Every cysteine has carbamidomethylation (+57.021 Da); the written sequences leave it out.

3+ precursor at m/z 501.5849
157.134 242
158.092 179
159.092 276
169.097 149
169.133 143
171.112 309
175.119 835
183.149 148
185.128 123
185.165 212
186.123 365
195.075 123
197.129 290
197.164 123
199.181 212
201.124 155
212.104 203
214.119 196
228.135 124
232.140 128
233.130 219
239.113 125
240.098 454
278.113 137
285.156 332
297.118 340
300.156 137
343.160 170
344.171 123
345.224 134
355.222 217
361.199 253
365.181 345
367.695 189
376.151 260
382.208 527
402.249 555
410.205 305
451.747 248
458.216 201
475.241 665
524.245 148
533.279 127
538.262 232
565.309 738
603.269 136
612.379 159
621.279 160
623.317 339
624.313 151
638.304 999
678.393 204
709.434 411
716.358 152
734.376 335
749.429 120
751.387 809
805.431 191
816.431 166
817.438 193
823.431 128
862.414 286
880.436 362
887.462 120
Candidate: [Glu->pyro-Glu]-EQGINVEIYNWR (confidence 70%)
Precursor neutral mass: 1501.733 Da
Annotated peaks: 158.092 = y1-NH3, 159.092 = imm(W), 171.112 = internal GI, 175.119 = y1, 186.123 = internal NV-CO, 212.104 = a2, 214.119 = internal NV, 228.135 = internal IN, 240.098 = b2, 278.113 = internal YN, 285.156 = internal GIN, 297.118 = b3, 343.160 = internal NVE, 344.171 = y2-NH3, 361.199 = y2, 382.208 = a4, 410.205 = b4, 458.216 = y3-NH3, 475.241 = y3, 524.245 = b5, 621.279 = y4-NH3, 623.317 = b6, 638.304 = y4, 751.387 = y5, 862.414 = y6-H2O, 880.436 = y6

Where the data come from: The sample was obtained from Cupriavidus metallidurans CH34. Cupriavidus metallidurans CH34 and its plasmid-free derivative AE104 were challenged with a toxic metal mix or starved of metals with EDTA and compared with untreated controls. Label-free bottom-up proteomics measured the proteome changes after 3 hours (1.5 cell duplications), in soluble and membrane fractions. Conditions of this sample: medium: Tris-buffered mineral salt medium with sodium gluconate. The protease used was trypsin. Spectra from Orbitrap Exploris 480, fragmentation method HCD.